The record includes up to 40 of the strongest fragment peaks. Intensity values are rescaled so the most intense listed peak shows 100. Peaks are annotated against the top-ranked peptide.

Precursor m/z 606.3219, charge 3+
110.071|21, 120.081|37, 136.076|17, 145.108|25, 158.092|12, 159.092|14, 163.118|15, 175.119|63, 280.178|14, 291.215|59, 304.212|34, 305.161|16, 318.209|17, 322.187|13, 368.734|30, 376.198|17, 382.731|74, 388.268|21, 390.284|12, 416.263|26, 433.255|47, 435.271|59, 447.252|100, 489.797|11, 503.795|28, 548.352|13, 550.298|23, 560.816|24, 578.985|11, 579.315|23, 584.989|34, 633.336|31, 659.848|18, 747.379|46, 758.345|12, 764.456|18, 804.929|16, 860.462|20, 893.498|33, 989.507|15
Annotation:
120.081 → Imm-F
145.108 → whole tag
158.092 → y(1)-NH3
175.119 → y(1)
305.161 → y(2)-NH3
318.209 → b(3)++
322.187 → y(2)
382.731 → b(4)++
435.271 → y(3)
447.252 → b(5)++
503.795 → b(6)++
550.298 → y(4)
560.816 → b(7)++
584.989 → prec-CH4SO+++
633.336 → y(5)-CH4SO
747.379 → y(6)-CH4SO
764.456 → b(4)
860.462 → y(7)-CH4SO
893.498 → b(5)
989.507 → y(8)-CH4SO
Top candidate: (itraq4)-AK(itraq4)FEELNM(ox)DLFR
Est. probability: 99%
Molecular formula: C76[13C]6H129N19[15N]2O23S
Calculated monoisotopic mass: 1815.9433 Da
Mass error: +0.3 ppm
Bonds covered: 9 of 11
Protein match: Endoplasmic reticulum chaperone BiP (Hspa5, P20029)
Residues: 326-337

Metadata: Derived from Mus musculus. The sample: material: sperm; itraq mix: Cmtm4 knockout and wild type. The proteins were cleaved with trypsin. Which instrument? Q Exactive.